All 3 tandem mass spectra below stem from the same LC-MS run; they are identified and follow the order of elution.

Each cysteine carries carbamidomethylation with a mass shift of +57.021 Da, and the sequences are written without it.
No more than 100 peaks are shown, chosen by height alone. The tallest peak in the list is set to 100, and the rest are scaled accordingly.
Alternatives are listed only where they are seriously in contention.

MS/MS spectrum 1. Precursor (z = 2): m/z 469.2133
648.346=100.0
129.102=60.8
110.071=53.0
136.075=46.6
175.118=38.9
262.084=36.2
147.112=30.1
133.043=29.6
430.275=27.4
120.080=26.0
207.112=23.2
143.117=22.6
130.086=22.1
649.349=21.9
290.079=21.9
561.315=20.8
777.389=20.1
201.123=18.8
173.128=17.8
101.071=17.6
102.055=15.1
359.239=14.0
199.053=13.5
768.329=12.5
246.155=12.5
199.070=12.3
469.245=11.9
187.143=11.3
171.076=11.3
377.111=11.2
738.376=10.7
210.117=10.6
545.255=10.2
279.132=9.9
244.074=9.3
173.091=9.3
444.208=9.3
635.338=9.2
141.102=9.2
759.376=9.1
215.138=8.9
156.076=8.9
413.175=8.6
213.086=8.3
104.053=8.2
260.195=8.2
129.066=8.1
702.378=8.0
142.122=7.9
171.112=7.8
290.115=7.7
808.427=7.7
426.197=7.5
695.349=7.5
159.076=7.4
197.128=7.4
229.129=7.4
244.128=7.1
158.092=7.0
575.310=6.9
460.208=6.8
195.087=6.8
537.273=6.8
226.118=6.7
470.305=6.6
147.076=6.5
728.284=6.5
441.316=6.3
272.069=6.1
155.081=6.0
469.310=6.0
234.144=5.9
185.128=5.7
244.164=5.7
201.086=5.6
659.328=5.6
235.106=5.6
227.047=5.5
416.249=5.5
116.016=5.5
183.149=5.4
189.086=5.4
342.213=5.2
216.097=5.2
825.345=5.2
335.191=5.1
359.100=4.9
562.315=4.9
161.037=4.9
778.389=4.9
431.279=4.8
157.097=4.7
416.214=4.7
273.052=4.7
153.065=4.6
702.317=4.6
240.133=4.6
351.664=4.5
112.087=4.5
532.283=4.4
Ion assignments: 175.118 [y1 +R], 246.155 [y2 +A], 359.239 [y3 +I], 430.275 [y4 +A], 561.315 [y5 +M], 648.346 [y6 +S], 777.389 [y7 +E], 290.079 [b2 +CE], 377.111 [b3 +S], 158.092 [y1-NH3], 229.129 [y2-NH3], 342.213 [y3-NH3], 759.376 [y7-H2O], 272.069 [b2-H2O], 359.100 [b3-H2O], 133.043 [a1], 262.084 [a2], 460.208 [prec-H2O^2+], 290.115 [internal SMA], 102.055 [Imm-E], 104.053 [Imm-M], 112.087 [Imm-R-NH3], 431.279 [y4 iso1], 562.315 [y5 iso1], 649.349 [y6 iso1], 778.389 [y7 iso1]
Proposed sequence: CESMAIAR
Estimated confidence: high
Protein match: Uncharacterized protein LOC116290139 (LOC116290139, A0A6P8H980); Neutral mass: 936.412 Da; Cleavage: one end was not made by the enzyme

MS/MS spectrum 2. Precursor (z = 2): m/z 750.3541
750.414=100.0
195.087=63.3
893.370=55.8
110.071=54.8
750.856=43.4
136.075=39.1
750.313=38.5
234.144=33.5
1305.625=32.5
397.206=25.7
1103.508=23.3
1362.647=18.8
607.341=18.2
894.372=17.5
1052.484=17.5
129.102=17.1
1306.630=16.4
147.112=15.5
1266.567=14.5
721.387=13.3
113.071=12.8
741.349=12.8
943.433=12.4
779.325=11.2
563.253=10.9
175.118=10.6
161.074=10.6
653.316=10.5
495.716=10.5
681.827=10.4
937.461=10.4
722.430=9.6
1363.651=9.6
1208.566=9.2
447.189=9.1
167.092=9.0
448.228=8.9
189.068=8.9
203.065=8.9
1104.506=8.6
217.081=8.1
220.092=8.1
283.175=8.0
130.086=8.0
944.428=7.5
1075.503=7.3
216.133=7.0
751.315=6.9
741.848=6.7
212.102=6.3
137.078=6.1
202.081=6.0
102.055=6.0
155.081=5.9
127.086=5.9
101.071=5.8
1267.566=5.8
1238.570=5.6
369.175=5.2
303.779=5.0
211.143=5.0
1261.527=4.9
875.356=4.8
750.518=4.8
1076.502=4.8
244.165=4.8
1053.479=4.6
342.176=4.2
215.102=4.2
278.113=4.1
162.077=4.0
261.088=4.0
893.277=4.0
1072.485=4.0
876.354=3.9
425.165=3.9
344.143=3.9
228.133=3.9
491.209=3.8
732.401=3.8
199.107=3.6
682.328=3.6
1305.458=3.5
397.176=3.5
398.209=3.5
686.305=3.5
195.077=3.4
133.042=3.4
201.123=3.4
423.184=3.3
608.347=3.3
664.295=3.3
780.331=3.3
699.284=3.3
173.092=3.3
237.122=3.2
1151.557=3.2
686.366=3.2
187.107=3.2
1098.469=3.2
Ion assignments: 147.112 [y1 +K], 234.144 [y2 +S], 397.206 [y3 +Y], 607.341 [y5 +PL], 721.387 [y6 +N], 937.461 [y8 +TD], 1052.484 [y9 +D], 1151.557 [y10 +V], 1208.566 [y11 +G], 1305.625 [y12 +P], 653.316 [y12^2+], 1362.647 [y13 +G], 681.827 [y13^2+], 195.087 [b2 +HG], 448.228 [b5 +PGV], 563.253 [b6 +D], 779.325 [b8 +TD], 893.370 [b9 +N], 447.189 [b9^2+], 495.716 [b10^2+ +P], 1103.508 [b11 +L], 1266.567 [b12 +Y], 129.102 [y1-H2O], 130.086 [y1-NH3], 216.133 [y2-H2O], 875.356 [b9-H2O], 167.092 [a2], 1238.570 [a12], 741.349 [prec-H2O^2+], 127.086 [internal GP-CO], 155.081 [internal GP], 187.107 [internal VD-CO], 211.143 [internal PL], 212.102 [internal NP], 215.102 [internal VD], 217.081 [internal DT], 369.175 [internal PGVD], 110.071 [Imm-H], 136.075 [Imm-Y], 137.078 [Imm-Y iso1], 398.209 [y3 iso1], 608.347 [y5 iso1], 682.328 [y13^2+ iso1], 741.848 [prec-H2O^2+ iso1], 780.331 [b8 iso1], 876.354 [b9-H2O iso1], 894.372 [b9 iso1], 1053.479 [y9 iso1], 1104.506 [b11 iso1], 1267.566 [b12 iso1], 1306.630 [y12 iso1], 1363.651 [y13 iso1]
Proposed sequence: HGPGVDTDNPLYSK
Estimated confidence: high
Protein match: Filamin-A-like (LOC116305872, A0A6P8IWE9); Protein positions: 1232-1245; Neutral mass: 1498.694 Da; Cleavage: one end was not made by the enzyme

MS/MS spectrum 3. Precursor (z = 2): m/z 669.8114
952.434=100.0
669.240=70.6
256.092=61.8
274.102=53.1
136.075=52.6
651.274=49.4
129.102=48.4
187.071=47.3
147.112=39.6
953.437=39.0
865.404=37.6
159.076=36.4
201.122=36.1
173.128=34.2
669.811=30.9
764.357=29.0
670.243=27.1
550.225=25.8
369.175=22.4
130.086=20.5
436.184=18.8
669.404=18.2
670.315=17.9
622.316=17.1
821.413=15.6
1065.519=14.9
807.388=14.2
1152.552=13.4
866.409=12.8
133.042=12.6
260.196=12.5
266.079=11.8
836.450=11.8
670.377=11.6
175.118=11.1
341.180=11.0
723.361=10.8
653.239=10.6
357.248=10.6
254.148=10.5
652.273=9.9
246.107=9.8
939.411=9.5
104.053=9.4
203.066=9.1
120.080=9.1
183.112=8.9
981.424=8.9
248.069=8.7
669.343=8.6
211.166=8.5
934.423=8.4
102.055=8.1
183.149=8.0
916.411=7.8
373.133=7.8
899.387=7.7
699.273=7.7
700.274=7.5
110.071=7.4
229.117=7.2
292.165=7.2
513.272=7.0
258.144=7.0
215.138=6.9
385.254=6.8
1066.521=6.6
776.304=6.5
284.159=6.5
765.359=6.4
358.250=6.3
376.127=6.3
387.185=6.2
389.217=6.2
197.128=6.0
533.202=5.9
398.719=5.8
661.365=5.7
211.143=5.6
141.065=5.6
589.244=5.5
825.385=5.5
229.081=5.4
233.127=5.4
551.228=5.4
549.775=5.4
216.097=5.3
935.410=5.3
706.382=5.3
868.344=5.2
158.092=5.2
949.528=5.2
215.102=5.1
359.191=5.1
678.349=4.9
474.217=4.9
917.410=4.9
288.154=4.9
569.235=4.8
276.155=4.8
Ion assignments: 147.112 [y1 +K], 276.155 [y2 +E], 436.184 [y3 +C], 550.225 [y4 +N], 651.274 [y5 +T], 764.357 [y6 +L], 865.404 [y7 +T], 952.434 [y8 +S], 1065.519 [y9 +L], 1152.552 [y10 +S], 187.071 [b2 +DA], 274.102 [b3 +S], 387.185 [b4 +L], 474.217 [b5 +S], 129.102 [y1-H2O], 130.086 [y1-NH3], 258.144 [y2-H2O], 533.202 [y4-NH3], 934.423 [y8-H2O], 935.410 [y8-NH3], 256.092 [b3-H2O], 369.175 [b4-H2O], 159.076 [a2], 246.107 [a3], 359.191 [a4], 669.811 [prec^2+], 173.128 [internal SL-CO], 183.112 [internal SL-H2O], 197.128 [internal TL-H2O], 201.122 [internal SL], 215.138 [internal TL], 216.097 [internal TN], 288.154 [internal SLS], 376.127 [internal TNC], 102.055 [Imm-E], 133.042 [Imm-C(cam)], 551.228 [y4 iso1], 652.273 [y5 iso1], 670.315 [prec^2+ iso1], 765.359 [y6 iso1], 866.409 [y7 iso1], 953.437 [y8 iso1], 1066.521 [y9 iso1]
Proposed sequence: DASLSTLTNCEK
Estimated confidence: high
Protein match: Dynein axonemal light chain 1 (LOC116297538, A0A6P8I1M7); Protein positions: 41-52; Neutral mass: 1337.608 Da; Cleavage: one end was not made by the enzyme

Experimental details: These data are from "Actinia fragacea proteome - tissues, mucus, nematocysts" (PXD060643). The specimen is from Actinia fragacea. Proteolytic enzyme: trypsin. Recorded with HCD fragmentation (instrument: Q Exactive HF).